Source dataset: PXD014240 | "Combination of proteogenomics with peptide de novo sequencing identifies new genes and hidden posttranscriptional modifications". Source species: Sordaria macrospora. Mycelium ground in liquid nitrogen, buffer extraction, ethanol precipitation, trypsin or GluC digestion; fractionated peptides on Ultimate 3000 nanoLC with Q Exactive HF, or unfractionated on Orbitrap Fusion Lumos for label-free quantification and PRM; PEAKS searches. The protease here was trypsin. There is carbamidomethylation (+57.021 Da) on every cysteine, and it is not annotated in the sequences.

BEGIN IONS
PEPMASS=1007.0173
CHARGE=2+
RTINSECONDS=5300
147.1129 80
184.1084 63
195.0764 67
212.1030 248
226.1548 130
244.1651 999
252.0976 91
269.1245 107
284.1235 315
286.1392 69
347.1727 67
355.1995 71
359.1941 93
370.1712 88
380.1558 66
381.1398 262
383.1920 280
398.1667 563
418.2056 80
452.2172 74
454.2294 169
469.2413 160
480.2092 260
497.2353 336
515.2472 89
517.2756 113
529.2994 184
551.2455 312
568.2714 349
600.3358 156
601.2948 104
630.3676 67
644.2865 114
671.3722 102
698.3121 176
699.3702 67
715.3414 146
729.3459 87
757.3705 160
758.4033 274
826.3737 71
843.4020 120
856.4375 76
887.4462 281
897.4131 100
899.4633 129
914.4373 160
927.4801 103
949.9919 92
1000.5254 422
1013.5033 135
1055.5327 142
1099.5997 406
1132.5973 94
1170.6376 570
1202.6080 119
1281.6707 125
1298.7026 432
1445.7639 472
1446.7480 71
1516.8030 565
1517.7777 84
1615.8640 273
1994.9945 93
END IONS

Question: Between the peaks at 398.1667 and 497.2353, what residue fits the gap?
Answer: The gap comes to 99.0686. The residue that fits is valine (V), residue mass 99.0684.

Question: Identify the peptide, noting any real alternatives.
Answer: {"NPGEVAFQAVIESAAGLDPK": 0.99}

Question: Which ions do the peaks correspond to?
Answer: y1 (147.1129) | a2 (184.1084) | b2-NH3 (195.0764) | b2 (212.1030) | y2-H2O (226.1548) | y2 (244.1651) | b3-NH3 (252.0976) | b3 (269.1245) | int PGE (284.1235) | int GEV (286.1392) | int AFQ (347.1727) | y3 (359.1941) | a4 (370.1712) | b4-H2O (380.1558) | b4-NH3 (381.1398) | int PGEV (383.1920) | b4 (398.1667) | int AFQA (418.2056) | int PGEVA (454.2294) | a5 (469.2413) | b5-NH3 (480.2092) | b5 (497.2353) | y5 (529.2994) | b6-NH3 (551.2455) | b6 (568.2714) | y6 (600.3358) | int PGEVAF (601.2948) | y7 (671.3722) | b7-NH3 (698.3121) | b7 (715.3414) | y8 (758.4033) | b8-NH3 (826.3737) | b8 (843.4020) | y9 (887.4462) | b9-NH3 (897.4131) | b9 (914.4373) | y19^2 (949.9919) | y10 (1000.5254) | b10 (1013.5033) | y11 (1099.5997) | y12 (1170.6376) | y13-NH3 (1281.6707) | y13 (1298.7026) | y14 (1445.7639) | y15 (1516.8030) | y16 (1615.8640)

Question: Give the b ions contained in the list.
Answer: b2, b3, b4, b5, b6, b7, b8, b9 and b10.